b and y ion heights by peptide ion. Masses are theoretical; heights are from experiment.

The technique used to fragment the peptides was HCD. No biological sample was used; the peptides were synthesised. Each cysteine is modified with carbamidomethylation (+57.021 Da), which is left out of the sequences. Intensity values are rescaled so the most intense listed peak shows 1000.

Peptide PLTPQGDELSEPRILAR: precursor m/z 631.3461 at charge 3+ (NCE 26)
moz=211.144 | I=190 | assignment=b2
moz=312.192 | I=240 | assignment=b3
moz=363.243 | I=60 | assignment=y6++
moz=527.822 | I=10 | assignment=y9++
moz=592.343 | I=40 | assignment=y10++
moz=678.367 | I=60 | assignment=y12++
moz=725.478 | I=10 | assignment=y6
moz=742.397 | I=40 | assignment=y13++
moz=790.923 | I=1000 | assignment=y14++
moz=841.447 | I=440 | assignment=y15++
moz=897.989 | I=70 | assignment=y16++

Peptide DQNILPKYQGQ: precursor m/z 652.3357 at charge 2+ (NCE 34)
moz=147.076 | I=170 | assignment=y1
moz=204.098 | I=110 | assignment=y2
moz=244.093 | I=1000 | assignment=b2
moz=312.161 | I=30 | assignment=y5++
moz=332.156 | I=60 | assignment=y3
moz=358.136 | I=870 | assignment=b3
moz=471.220 | I=310 | assignment=b4
moz=495.220 | I=110 | assignment=y4
moz=584.304 | I=40 | assignment=b5
moz=623.315 | I=110 | assignment=y5
moz=720.367 | I=960 | assignment=y6
moz=833.452 | I=380 | assignment=y7
moz=946.536 | I=30 | assignment=y8
moz=972.515 | I=10 | assignment=b8
moz=1060.579 | I=50 | assignment=y9
moz=1100.573 | I=10 | assignment=b9

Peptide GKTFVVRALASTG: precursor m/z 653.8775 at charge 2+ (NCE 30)
moz=177.087 | I=290 | assignment=y2
moz=186.124 | I=1000 | assignment=b2
moz=264.119 | I=100 | assignment=y3
moz=287.171 | I=270 | assignment=b3
moz=335.156 | I=60 | assignment=y4
moz=430.261 | I=40 | assignment=b8++
moz=434.240 | I=110 | assignment=b4
moz=486.803 | I=100 | assignment=b9++
moz=522.322 | I=160 | assignment=b10++
moz=533.308 | I=60 | assignment=b5
moz=565.838 | I=140 | assignment=b11++
moz=616.362 | I=120 | assignment=b12++
moz=625.367 | I=70 | assignment=y12++
moz=675.378 | I=190 | assignment=y7
moz=774.447 | I=420 | assignment=y8
moz=788.478 | I=80 | assignment=b7
moz=873.515 | I=420 | assignment=y9
moz=972.599 | I=210 | assignment=b9
moz=1020.584 | I=640 | assignment=y10
moz=1043.636 | I=280 | assignment=b10
moz=1121.631 | I=910 | assignment=y11
moz=1130.668 | I=140 | assignment=b11

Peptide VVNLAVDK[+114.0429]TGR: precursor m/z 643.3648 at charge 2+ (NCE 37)
moz=175.119 | I=90 | assignment=y1
moz=199.144 | I=340 | assignment=b2
moz=232.140 | I=60 | assignment=y2
moz=313.187 | I=440 | assignment=b3
moz=333.188 | I=90 | assignment=y3
moz=426.271 | I=40 | assignment=b4
moz=430.733 | I=20 | assignment=y7++
moz=487.275 | I=20 | assignment=y8++
moz=497.308 | I=20 | assignment=b5
moz=575.326 | I=430 | assignment=y4
moz=690.353 | I=380 | assignment=y5
moz=789.421 | I=580 | assignment=y6
moz=860.458 | I=1000 | assignment=y7
moz=973.543 | I=310 | assignment=y8
moz=1087.585 | I=520 | assignment=y9
moz=1186.654 | I=40 | assignment=y10

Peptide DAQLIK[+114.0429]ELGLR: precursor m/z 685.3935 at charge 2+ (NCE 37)
moz=175.119 | I=150 | assignment=y1
moz=187.071 | I=270 | assignment=b2
moz=288.203 | I=50 | assignment=y2
moz=315.130 | I=670 | assignment=b3
moz=345.224 | I=250 | assignment=y3
moz=415.248 | I=40 | assignment=y6++
moz=428.214 | I=230 | assignment=b4
moz=458.309 | I=270 | assignment=y4
moz=471.790 | I=50 | assignment=y7++
moz=528.332 | I=20 | assignment=y8++
moz=541.298 | I=20 | assignment=b5
moz=587.351 | I=410 | assignment=y5
moz=829.489 | I=1000 | assignment=y6
moz=942.573 | I=900 | assignment=y7
moz=1055.657 | I=590 | assignment=y8
moz=1183.716 | I=70 | assignment=y9

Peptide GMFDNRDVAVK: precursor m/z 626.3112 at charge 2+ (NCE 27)
moz=147.113 | I=710 | assignment=y1
moz=189.069 | I=80 | assignment=b2
moz=246.181 | I=420 | assignment=y2
moz=317.218 | I=200 | assignment=y3
moz=336.138 | I=20 | assignment=b3
moz=401.233 | I=400 | assignment=y7++
moz=416.287 | I=470 | assignment=y4
moz=451.165 | I=40 | assignment=b4
moz=458.746 | I=50 | assignment=y8++
moz=468.206 | I=70 | assignment=b8++
moz=503.724 | I=160 | assignment=b9++
moz=531.314 | I=20 | assignment=y5
moz=532.280 | I=250 | assignment=y9++
moz=553.258 | I=50 | assignment=b10++
moz=597.800 | I=40 | assignment=y10++
moz=721.309 | I=40 | assignment=b6
moz=801.458 | I=110 | assignment=y7
moz=836.336 | I=560 | assignment=b7
moz=916.485 | I=90 | assignment=y8
moz=935.404 | I=240 | assignment=b8
moz=1006.441 | I=1000 | assignment=b9
moz=1063.553 | I=120 | assignment=y9
moz=1105.510 | I=860 | assignment=b10

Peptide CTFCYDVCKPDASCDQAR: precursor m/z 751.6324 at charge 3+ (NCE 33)
moz=175.119 | I=50 | assignment=y1
moz=246.156 | I=20 | assignment=y2
moz=262.086 | I=230 | assignment=b2
moz=374.215 | I=160 | assignment=y3
moz=409.154 | I=100 | assignment=b3
moz=489.242 | I=30 | assignment=y4
moz=510.214 | I=120 | assignment=y9++
moz=569.185 | I=40 | assignment=b4
moz=574.262 | I=80 | assignment=y10++
moz=649.272 | I=50 | assignment=y5
moz=654.277 | I=60 | assignment=y11++
moz=703.811 | I=70 | assignment=y12++
moz=736.304 | I=100 | assignment=y6
moz=761.325 | I=120 | assignment=y13++
moz=807.341 | I=250 | assignment=y7
moz=842.856 | I=170 | assignment=y14++
moz=847.275 | I=30 | assignment=b6
moz=922.368 | I=100 | assignment=y8
moz=922.872 | I=180 | assignment=y15++
moz=996.406 | I=200 | assignment=y16++
moz=1019.421 | I=1000 | assignment=y9
moz=1046.930 | I=30 | assignment=y17++
moz=1147.516 | I=110 | assignment=y10
moz=1307.547 | I=100 | assignment=y11
moz=1406.615 | I=20 | assignment=y12

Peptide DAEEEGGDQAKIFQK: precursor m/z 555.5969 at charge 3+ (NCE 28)
moz=147.113 | I=667 | assignment=y1
moz=187.071 | I=1000 | assignment=b2
moz=275.171 | I=183 | assignment=y2
moz=316.114 | I=233 | assignment=b3
moz=367.732 | I=33 | assignment=y6++
moz=422.240 | I=417 | assignment=y3
moz=431.761 | I=83 | assignment=y7++
moz=445.157 | I=50 | assignment=b4
moz=489.274 | I=83 | assignment=y8++
moz=517.785 | I=150 | assignment=y9++
moz=535.324 | I=300 | assignment=y4
moz=546.296 | I=633 | assignment=y10++
moz=610.817 | I=267 | assignment=y11++
moz=663.419 | I=183 | assignment=y5
moz=675.338 | I=117 | assignment=y12++
moz=734.456 | I=250 | assignment=y6
moz=739.860 | I=133 | assignment=y13++
moz=862.515 | I=67 | assignment=y7
moz=977.541 | I=67 | assignment=y8
moz=1034.563 | I=67 | assignment=y9
moz=1091.584 | I=217 | assignment=y10

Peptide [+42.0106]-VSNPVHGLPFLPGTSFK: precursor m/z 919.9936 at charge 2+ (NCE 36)
moz=147.113 | I=130 | assignment=y1
moz=229.118 | I=60 | assignment=b2
moz=294.181 | I=100 | assignment=y2
moz=343.161 | I=340 | assignment=b3
moz=381.213 | I=130 | assignment=y3
moz=440.214 | I=230 | assignment=b4
moz=482.261 | I=90 | assignment=y4
moz=539.282 | I=160 | assignment=y5
moz=636.335 | I=1000 | assignment=y6
moz=650.856 | I=60 | assignment=y12++
moz=676.341 | I=190 | assignment=b6
moz=733.363 | I=310 | assignment=b7
moz=748.917 | I=40 | assignment=y14++
moz=749.419 | I=140 | assignment=y7
moz=846.447 | I=360 | assignment=b8
moz=896.488 | I=20 | assignment=y8
moz=993.540 | I=350 | assignment=y9
moz=1090.568 | I=130 | assignment=b10
moz=1106.625 | I=40 | assignment=y10
moz=1163.646 | I=130 | assignment=y11
moz=1203.652 | I=110 | assignment=b11
moz=1300.705 | I=90 | assignment=y12

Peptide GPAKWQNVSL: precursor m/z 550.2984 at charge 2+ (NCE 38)
moz=132.102 | I=570 | assignment=y1
moz=155.081 | I=470 | assignment=b2
moz=219.134 | I=1000 | assignment=y2
moz=226.119 | I=270 | assignment=b3
moz=318.202 | I=10 | assignment=y3
moz=334.679 | I=50 | assignment=b6++
moz=354.214 | I=300 | assignment=b4
moz=391.701 | I=110 | assignment=b7++
moz=441.235 | I=40 | assignment=b8++
moz=540.293 | I=190 | assignment=b5
moz=668.352 | I=270 | assignment=b6
moz=746.383 | I=20 | assignment=y6
moz=782.394 | I=460 | assignment=b7
moz=874.478 | I=20 | assignment=y7
moz=881.463 | I=70 | assignment=b8
moz=945.515 | I=10 | assignment=y8
moz=968.495 | I=10 | assignment=b9

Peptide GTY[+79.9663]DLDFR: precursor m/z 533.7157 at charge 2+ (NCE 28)
moz=159.076 | I=200 | assignment=b2
moz=175.119 | I=160 | assignment=y1
moz=322.187 | I=1000 | assignment=y2
moz=402.106 | I=30 | assignment=b3
moz=437.214 | I=290 | assignment=y3
moz=505.205 | I=260 | assignment=y7++
moz=517.133 | I=190 | assignment=b4
moz=550.298 | I=210 | assignment=y4
moz=630.217 | I=20 | assignment=b5
moz=665.325 | I=390 | assignment=y5
moz=745.244 | I=40 | assignment=b6
moz=908.355 | I=740 | assignment=y6

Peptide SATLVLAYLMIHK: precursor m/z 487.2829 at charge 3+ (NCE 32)
moz=147.113 | I=230 | assignment=y1
moz=159.076 | I=520 | assignment=b2
moz=260.124 | I=190 | assignment=b3
moz=284.172 | I=660 | assignment=y2
moz=321.194 | I=70 | assignment=y5++
moz=373.208 | I=80 | assignment=b4
moz=397.256 | I=290 | assignment=y3
moz=402.725 | I=80 | assignment=y6++
moz=438.244 | I=80 | assignment=y7++
moz=494.786 | I=230 | assignment=y8++
moz=528.296 | I=570 | assignment=y4
moz=544.320 | I=200 | assignment=y9++
moz=600.862 | I=80 | assignment=y10++
moz=641.380 | I=600 | assignment=y5
moz=651.386 | I=70 | assignment=y11++
moz=804.444 | I=690 | assignment=y6
moz=875.481 | I=1000 | assignment=y7
moz=988.565 | I=660 | assignment=y8
moz=1087.633 | I=290 | assignment=y9